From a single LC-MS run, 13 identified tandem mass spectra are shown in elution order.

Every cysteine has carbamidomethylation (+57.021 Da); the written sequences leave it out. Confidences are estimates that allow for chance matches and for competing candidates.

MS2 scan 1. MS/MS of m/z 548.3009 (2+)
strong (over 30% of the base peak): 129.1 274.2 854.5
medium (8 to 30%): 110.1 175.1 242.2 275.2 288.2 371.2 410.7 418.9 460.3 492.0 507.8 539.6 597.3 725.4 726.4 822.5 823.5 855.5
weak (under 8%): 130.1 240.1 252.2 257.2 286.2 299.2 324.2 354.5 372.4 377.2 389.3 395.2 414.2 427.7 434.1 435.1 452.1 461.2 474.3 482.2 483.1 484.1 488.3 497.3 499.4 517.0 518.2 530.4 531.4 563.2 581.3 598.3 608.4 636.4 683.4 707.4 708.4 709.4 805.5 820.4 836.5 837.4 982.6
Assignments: 175.1 y1, 274.2 y2, 389.3 y3, 460.3 y4, 597.3 y5, 299.2 y5(2+), 725.4 y6, 854.5 y7, 427.7 y7(2+), 982.6 y8, 492.0 y8(2+), 242.2 b2, 371.2 b3, 499.4 b4, 636.4 b5, 822.5 b7, 257.2 y2-NH3, 708.4 y6-NH3, 836.5 y7-H2O, 418.9 y7-H2O(2+), 805.5 b7-NH3, 608.4 a5, 539.6 parent-H2O(2+), 110.1 imm H, 461.2 y4 iso1, 598.3 y5 iso1, 726.4 y6 iso1, 823.5 b7 iso1, 855.5 y7 iso1
Candidates:
1) LKEQHADVR - 99%
Theoretical neutral mass: 1094.5833 Da; Matched intensity: 64%; Bonds covered: 8 of 8; Source protein: Uncharacterized protein (Tb11.02.0800, Q386I2); Protein positions: 460-468

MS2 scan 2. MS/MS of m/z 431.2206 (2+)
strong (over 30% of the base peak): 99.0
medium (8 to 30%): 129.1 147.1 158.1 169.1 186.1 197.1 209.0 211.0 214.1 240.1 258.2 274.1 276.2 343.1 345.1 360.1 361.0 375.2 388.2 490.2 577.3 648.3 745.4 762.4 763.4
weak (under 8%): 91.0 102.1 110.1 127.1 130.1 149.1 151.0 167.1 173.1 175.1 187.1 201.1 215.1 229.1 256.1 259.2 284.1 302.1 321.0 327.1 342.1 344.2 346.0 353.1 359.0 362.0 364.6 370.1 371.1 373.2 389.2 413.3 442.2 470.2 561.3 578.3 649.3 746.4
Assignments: 147.1 y1, 276.2 y2, 375.2 y3, 490.2 y4, 577.3 y5, 648.3 y6, 762.4 y7, 214.1 b2, 129.1 y1-H2O, 258.2 y2-H2O, 745.4 y7-NH3, 197.1 b2-NH3, 470.2 b5-NH3, 186.1 a2, 578.3 y5 iso1, 649.3 y6 iso1, 746.4 y7-NH3 iso1, 763.4 y7 iso1
Candidates:
1) VNASDVEK - 99%
Theoretical neutral mass: 860.4240 Da; Matched intensity: 34%; Bonds covered: 7 of 7; Source protein: Uncharacterized protein (Tb08.26N11.110, Q582A8); Protein positions: 63-70

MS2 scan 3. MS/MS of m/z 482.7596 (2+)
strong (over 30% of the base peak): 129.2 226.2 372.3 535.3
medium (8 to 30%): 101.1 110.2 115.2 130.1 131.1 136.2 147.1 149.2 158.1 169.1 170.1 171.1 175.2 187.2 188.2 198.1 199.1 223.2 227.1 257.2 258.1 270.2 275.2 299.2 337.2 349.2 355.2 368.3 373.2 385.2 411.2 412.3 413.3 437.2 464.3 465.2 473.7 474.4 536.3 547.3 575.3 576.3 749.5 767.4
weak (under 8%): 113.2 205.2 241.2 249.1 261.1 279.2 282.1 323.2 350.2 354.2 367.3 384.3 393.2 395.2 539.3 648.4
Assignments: 147.1 y1, 275.2 y2, 372.3 y3, 535.3 y4, 648.4 y5, 749.5 y6, 129.2 y1-H2O, 257.2 y2-H2O, 258.1 y2-NH3, 354.2 y3-H2O, 355.2 y3-NH3, 198.1 b2-H2O, 299.2 b3-H2O, 412.3 b4-H2O, 575.3 b5-H2O, 101.1 a1, 473.7 parent-H2O(2+), 136.2 imm Y, 373.2 y3 iso1, 536.3 y4 iso1
Candidates:
1) QSTLYPQK - 99%
Theoretical neutral mass: 963.5025 Da; Matched intensity: 46%; Bonds covered: 6 of 7; Source protein: RNA-editing complex protein MP81 (25N14.30, Q586L9); Protein positions: 560-567

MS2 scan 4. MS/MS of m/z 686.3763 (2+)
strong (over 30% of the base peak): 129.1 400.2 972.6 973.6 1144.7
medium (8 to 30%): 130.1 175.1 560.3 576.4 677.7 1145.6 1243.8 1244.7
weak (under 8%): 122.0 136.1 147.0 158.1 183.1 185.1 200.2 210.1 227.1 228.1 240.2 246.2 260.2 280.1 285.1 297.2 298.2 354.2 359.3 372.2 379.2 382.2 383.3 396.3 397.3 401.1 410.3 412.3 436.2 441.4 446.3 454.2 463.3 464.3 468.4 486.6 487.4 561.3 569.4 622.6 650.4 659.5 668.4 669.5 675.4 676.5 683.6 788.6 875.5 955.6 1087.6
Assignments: 175.1 y1, 463.3 y3, 576.4 y4, 675.4 y5, 788.6 y6, 875.5 y7, 972.6 y8, 1087.6 y9, 1144.7 y10, 1243.8 y11, 622.6 y11(2+), 228.1 b2, 400.2 b4, 158.1 y1-NH3, 446.3 y3-NH3, 955.6 y8-NH3, 382.2 b4-H2O, 383.3 b4-NH3, 200.2 a2, 372.2 a4, 677.7 parent-H2O(2+), 401.1 b4 iso1, 464.3 y3 iso1, 676.5 y5 iso1, 973.6 y8 iso1, 1145.6 y10 iso1, 1244.7 y11 iso1
Candidates:
1) KVGDPSLVICQR - 99%
Theoretical neutral mass: 1370.7340 Da; Matched intensity: 64%; Bonds covered: 10 of 11; Source protein: GTP binding protein, putative (28H13.470, Q586V0); Protein positions: 159-170

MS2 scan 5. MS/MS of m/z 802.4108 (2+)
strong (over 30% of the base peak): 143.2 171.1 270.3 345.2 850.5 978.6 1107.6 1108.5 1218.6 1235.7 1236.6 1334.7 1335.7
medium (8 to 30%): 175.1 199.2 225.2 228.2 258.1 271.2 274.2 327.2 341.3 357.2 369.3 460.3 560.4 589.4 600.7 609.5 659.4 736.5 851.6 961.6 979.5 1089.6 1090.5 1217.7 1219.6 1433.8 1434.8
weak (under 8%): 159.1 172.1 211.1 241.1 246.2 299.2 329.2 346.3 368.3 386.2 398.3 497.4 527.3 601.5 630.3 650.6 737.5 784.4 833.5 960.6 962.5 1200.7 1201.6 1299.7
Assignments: 175.1 y1, 274.2 y2, 345.2 y3, 460.3 y4, 589.4 y5, 850.5 y7, 978.6 y8, 1107.6 y9, 1235.7 y10, 1334.7 y11, 1433.8 y12, 171.1 b2, 270.3 b3, 369.3 b4, 497.4 b5, 327.2 y3-H2O, 833.5 y7-NH3, 960.6 y8-H2O, 961.6 y8-NH3, 1089.6 y9-H2O, 1090.5 y9-NH3, 1217.7 y10-H2O, 1218.6 y10-NH3, 143.2 a2, 341.3 a4, 609.5 b6-NH3 or y10-H2O(2+), 736.5 y6 or b7-H2O, 851.6 y7 iso1, 962.5 y8-NH3 iso1, 979.5 y8 iso1, 1108.5 y9 iso1, 1219.6 y10-NH3 iso1, 1236.6 y10 iso1, 1335.7 y11 iso1, 1434.8 y12 iso1
Candidates:
1) AVVVQEQNFEDAVR - 99%
Theoretical neutral mass: 1602.8002 Da; Matched intensity: 82%; Bonds covered: 11 of 13; Source protein: DUF2779 domain-containing protein (Tb11.02.4660, Q384Y7); Protein positions: 138-151

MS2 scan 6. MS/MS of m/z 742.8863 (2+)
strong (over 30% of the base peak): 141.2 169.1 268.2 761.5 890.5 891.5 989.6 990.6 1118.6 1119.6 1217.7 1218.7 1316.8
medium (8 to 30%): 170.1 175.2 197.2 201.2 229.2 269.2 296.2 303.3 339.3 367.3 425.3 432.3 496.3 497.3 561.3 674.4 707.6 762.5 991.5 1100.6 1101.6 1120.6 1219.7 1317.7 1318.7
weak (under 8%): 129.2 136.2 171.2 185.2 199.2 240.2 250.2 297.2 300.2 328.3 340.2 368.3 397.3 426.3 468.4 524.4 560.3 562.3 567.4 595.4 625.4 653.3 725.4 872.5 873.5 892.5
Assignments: 175.2 y1, 303.3 y3, 432.3 y4, 561.3 y5, 674.4 y6, 761.5 y7, 890.5 y8, 989.6 y9, 1118.6 y10, 1217.7 y11, 1316.8 y12, 707.6 y13(2+), 169.1 b2, 268.2 b3, 367.3 b4, 496.3 b5, 595.4 b6, 872.5 y8-H2O, 1100.6 y10-H2O, 250.2 b3-H2O, 141.2 a2, 240.2 a3, 339.3 a4, 468.4 a5, 567.4 a6, 368.3 b4 iso1, 497.3 b5 iso1, 562.3 y5 iso1, 762.5 y7 iso1, 891.5 y8 iso1, 990.6 y9 iso1, 1119.6 y10 iso1, 1218.7 y11 iso1, 1317.7 y12 iso1
Candidates:
1) APVVEVESLEEAGR - 99%
Theoretical neutral mass: 1483.7518 Da; Matched intensity: 78%; Bonds covered: 12 of 13; Source protein: 3-hydroxy-3-methylglutaryl coenzyme A reductase (Tb06.26G9.610, Q587C0); Protein positions: 157-170

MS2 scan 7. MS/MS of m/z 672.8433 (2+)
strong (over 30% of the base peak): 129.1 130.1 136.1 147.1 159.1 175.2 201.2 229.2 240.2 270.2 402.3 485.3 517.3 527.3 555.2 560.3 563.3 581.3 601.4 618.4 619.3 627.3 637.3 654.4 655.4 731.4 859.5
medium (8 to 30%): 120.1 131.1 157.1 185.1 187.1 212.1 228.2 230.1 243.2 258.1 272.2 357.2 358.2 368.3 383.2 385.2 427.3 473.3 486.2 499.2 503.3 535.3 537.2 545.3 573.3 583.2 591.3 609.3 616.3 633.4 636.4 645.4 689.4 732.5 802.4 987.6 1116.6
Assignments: 175.2 y1, 402.3 y3, 517.3 y4, 618.4 y5, 731.4 y6, 859.5 y7, 987.6 y8, 1116.6 y9, 229.2 b2, 358.2 b3, 486.2 b4, 157.1 y1-H2O, 272.2 y2-NH3, 385.2 y3-NH3, 499.2 y4-H2O, 201.2 a2, 619.3 y5 iso1, 732.5 y6 iso1
Candidates:
1) DIEQQITDLNR - 99%
Theoretical neutral mass: 1343.6681 Da; Matched intensity: 33%; Bonds covered: 8 of 10; Source protein: Uncharacterized protein (Tb06.30P15.360, Q586H9); Protein positions: 95-105

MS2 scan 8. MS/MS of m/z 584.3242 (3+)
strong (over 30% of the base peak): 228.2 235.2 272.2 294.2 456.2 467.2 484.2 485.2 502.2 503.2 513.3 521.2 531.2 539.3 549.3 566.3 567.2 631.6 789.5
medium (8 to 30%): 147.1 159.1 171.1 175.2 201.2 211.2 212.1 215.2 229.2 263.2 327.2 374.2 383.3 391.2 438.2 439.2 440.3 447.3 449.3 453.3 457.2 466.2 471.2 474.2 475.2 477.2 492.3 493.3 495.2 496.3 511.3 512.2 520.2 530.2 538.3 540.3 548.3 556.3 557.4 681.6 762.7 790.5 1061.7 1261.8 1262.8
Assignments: 147.1 y1, 294.2 y2, 789.5 y6, 1061.7 y9, 531.2 y9(2+), 1261.8 y11, 631.6 y11(2+), 762.7 y13(2+), 228.2 b2, 391.2 b3, 530.2 b10(2+), 211.2 b2-NH3, 374.2 b7(2+) or b3-NH3, 159.1 imm W, 790.5 y6 iso1, 1262.8 y11 iso1
Candidates:
1) VQYVAEGSKPVWLFK - 99%
Theoretical neutral mass: 1749.9454 Da; Matched intensity: 24%; Bonds covered: 8 of 14; Source protein: Uncharacterized protein (Tb07.13M20.420, Q57YA9); Protein positions: 115-129

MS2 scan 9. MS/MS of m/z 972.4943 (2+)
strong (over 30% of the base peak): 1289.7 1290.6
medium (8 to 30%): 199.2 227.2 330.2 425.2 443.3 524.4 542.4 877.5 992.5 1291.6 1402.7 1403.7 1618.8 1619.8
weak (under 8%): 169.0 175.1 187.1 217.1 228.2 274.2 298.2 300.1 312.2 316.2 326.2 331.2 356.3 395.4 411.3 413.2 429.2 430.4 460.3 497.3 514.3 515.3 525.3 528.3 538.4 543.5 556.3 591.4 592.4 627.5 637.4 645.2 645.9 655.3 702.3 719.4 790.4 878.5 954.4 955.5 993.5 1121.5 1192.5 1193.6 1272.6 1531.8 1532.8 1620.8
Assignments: 175.1 y1, 274.2 y2, 460.3 y4, 591.4 y5, 719.4 y7, 790.4 y8, 877.5 y9, 992.5 y10, 1121.5 y11, 1192.5 y12, 1289.7 y13, 1402.7 y14, 1531.8 y15, 1618.8 y16, 227.2 b2, 326.2 b3, 413.2 b4, 542.4 b5, 655.3 b6, 443.3 y4-NH3, 1272.6 y13-NH3, 395.4 b4-H2O, 524.4 b5-H2O, 637.4 b6-H2O, 199.2 a2, 514.3 a5, 627.5 a6, 525.3 b5-H2O iso1, 543.5 b5 iso1, 878.5 y9 iso1, 993.5 y10 iso1, 1193.6 y12 iso1, 1290.6 y13 iso1, 1403.7 y14 iso1, 1619.8 y16 iso1
Candidates:
1) LLVSELPAEDSAGAMGEVR - 99%
Theoretical neutral mass: 1942.9670 Da; Matched intensity: 71%; Bonds covered: 15 of 18; Source protein: Molybdenum cofactor biosynthesis protein, putative (Tb11.01.3750, Q382Y9); Protein positions: 330-348

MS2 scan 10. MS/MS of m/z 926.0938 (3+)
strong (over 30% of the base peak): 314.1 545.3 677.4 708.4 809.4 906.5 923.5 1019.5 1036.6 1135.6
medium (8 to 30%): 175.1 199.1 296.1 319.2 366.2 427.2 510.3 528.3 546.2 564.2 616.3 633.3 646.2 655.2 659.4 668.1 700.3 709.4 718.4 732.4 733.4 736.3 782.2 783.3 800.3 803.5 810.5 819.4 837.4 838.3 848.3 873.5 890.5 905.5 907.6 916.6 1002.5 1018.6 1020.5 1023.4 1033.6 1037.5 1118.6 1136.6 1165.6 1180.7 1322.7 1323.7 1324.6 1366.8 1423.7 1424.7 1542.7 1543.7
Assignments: 175.1 y1, 319.2 y3, 545.3 y5, 708.4 y6, 809.4 y7, 923.5 y8, 1036.6 y9, 1135.6 y10, 366.2 b3, 564.2 b5, 677.4 b6, 837.4 b7, 1023.4 b9, 1542.7 b14, 528.3 y5-NH3, 905.5 y8-H2O, 1018.6 y9-H2O, 1019.5 y9-NH3, 1118.6 y10-NH3, 659.4 b6-H2O, 819.4 b7-H2O, 906.5 y8-NH3 or b8-H2O, 546.2 y5 iso1, 709.4 y6 iso1, 810.5 y7 iso1, 838.3 b7 iso1, 1020.5 y9-NH3 iso1, 1037.5 y9 iso1, 1136.6 y10 iso1, 1543.7 b14 iso1
Candidates:
1) YSDPTLCSVDTSSEVVLNTYPEGSR - 99%
Theoretical neutral mass: 2775.2545 Da; Matched intensity: 62%; Bonds covered: 14 of 24; Source protein: Reiske iron-sulfur protein, mitochondrial (Tb09.211.4700, Q38D40); Protein positions: 64-88

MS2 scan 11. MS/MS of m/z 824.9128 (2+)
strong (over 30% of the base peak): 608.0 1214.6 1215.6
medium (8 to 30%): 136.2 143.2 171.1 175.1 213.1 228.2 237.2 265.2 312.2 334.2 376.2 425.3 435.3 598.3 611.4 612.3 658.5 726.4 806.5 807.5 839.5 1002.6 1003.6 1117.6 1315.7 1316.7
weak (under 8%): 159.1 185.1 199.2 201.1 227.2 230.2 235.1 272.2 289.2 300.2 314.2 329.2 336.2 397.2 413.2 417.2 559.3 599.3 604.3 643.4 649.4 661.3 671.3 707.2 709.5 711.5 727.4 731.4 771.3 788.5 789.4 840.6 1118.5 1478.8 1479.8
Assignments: 175.1 y1, 312.2 y2, 425.3 y3, 611.4 y4, 726.4 y5, 839.5 y6, 1002.6 y7, 1117.6 y8, 559.3 y8(2+), 1214.6 y9, 608.0 y9(2+), 1315.7 y10, 658.5 y10(2+), 1478.8 y11, 171.1 b2, 334.2 b3, 435.3 b4, 709.5 y5-NH3, 649.4 y10-H2O(2+), 417.2 b4-H2O, 143.2 a2, 136.2 imm Y, 159.1 imm W, 612.3 y4 iso1, 727.4 y5 iso1, 840.6 y6 iso1, 1003.6 y7 iso1, 1118.5 y8 iso1, 1215.6 y9 iso1, 1316.7 y10 iso1, 1479.8 y11 iso1
Candidates:
1) VAYTPDYLDWLHR - 99%
Theoretical neutral mass: 1647.8045 Da; Matched intensity: 70%; Bonds covered: 11 of 12; Source protein: Mitochondrial SSU ribosomal protein (Tb11.02.0130, Q386Q7); Protein positions: 73-85

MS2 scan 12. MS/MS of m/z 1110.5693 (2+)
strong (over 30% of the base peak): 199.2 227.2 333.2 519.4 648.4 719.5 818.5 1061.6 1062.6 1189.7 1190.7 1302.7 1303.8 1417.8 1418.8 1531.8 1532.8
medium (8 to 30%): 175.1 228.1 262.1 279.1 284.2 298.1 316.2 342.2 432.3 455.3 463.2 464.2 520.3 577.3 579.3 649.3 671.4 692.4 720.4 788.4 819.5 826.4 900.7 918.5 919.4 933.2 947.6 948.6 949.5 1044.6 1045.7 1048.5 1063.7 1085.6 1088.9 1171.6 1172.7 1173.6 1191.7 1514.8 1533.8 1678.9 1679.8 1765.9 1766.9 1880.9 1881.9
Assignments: 175.1 y1, 262.1 y2, 333.2 y3, 432.3 y4, 519.4 y5, 648.4 y6, 719.5 y7, 818.5 y8, 947.6 y9, 1061.6 y10, 1189.7 y11, 1302.7 y12, 1417.8 y13, 1531.8 y14, 1678.9 y15, 1765.9 y16, 1880.9 y17, 227.2 b2, 455.3 b4, 918.5 b8, 316.2 y3-NH3, 1044.6 y10-NH3, 1171.6 y11-H2O, 1172.7 y11-NH3, 1514.8 y14-NH3, 671.4 b6-H2O, 900.7 b8-H2O, 199.2 a2, 520.3 y5 iso1, 649.3 y6 iso1, 720.4 y7 iso1, 819.5 y8 iso1, 1062.6 y10 iso1, 1173.6 y11-NH3 iso1, 1190.7 y11 iso1, 1303.8 y12 iso1, 1418.8 y13 iso1, 1532.8 y14 iso1, 1679.8 y15 iso1, 1766.9 y16 iso1, 1881.9 y17 iso1
Candidates:
1) LLLDSFNDLQNEVAESVASR - 99%
Theoretical neutral mass: 2219.1070 Da; Matched intensity: 82%; Bonds covered: 18 of 19; Source protein: Uncharacterized protein (Tb08.5H5.720, Q57UI2); Protein positions: 1649-1668

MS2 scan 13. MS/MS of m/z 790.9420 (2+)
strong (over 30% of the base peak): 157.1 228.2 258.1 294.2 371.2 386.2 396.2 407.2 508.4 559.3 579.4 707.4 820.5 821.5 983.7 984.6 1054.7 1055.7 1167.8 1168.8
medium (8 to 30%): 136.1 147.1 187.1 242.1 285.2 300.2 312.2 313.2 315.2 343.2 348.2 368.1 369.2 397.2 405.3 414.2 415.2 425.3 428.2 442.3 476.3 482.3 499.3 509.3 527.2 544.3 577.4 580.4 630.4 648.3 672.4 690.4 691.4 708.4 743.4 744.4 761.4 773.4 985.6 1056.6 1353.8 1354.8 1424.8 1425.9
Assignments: 147.1 y1, 294.2 y2, 407.2 y3, 508.4 y4, 579.4 y5, 707.4 y6, 820.5 y7, 983.7 y8, 1054.7 y9, 1167.8 y10, 1353.8 y12, 1424.8 y13, 157.1 b2, 228.2 b3, 285.2 b4, 414.2 b5, 527.2 b6, 761.4 b8, 690.4 y6-NH3, 396.2 b5-H2O, 743.4 b8-H2O, 386.2 a5, 499.3 a6, 136.1 imm Y, 708.4 y6 iso1, 821.5 y7 iso1, 984.6 y8 iso1, 1055.7 y9 iso1, 1168.8 y10 iso1, 1354.8 y12 iso1, 1425.9 y13 iso1
Candidates:
1) GVAGELAYLQATIFK - 99%
Theoretical neutral mass: 1579.8610 Da; Matched intensity: 62%; Bonds covered: 13 of 14

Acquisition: The biological material was derived from Trypanosoma brucei. The study asks how the organizer protein RESC14 shapes protein interactions within the RNA editing substrate binding complex in Trypanosoma brucei mitochondria. RESC6 and RESC8 were TurboID-tagged in a RESC14 RNAi background, biotinylated mitochondrial proteins were pulled down with streptavidin, and the parental 29-13 cells served as the negative control. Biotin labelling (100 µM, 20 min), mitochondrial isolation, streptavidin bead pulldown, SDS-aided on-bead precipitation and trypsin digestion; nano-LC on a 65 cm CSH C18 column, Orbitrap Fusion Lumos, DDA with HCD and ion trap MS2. Experimental condition: strain: procyclic form 29-13; material: mitochondrial extract; extract: streptavidin pulldown of biotinylated proteins; genotype: RESC6-TurboID, RESC14 RNAi. Proteins were cut into peptides with trypsin. Instrument used: Orbitrap Fusion Lumos. Fragmentation used: HCD. Fragment tolerance: 0.5 m/z.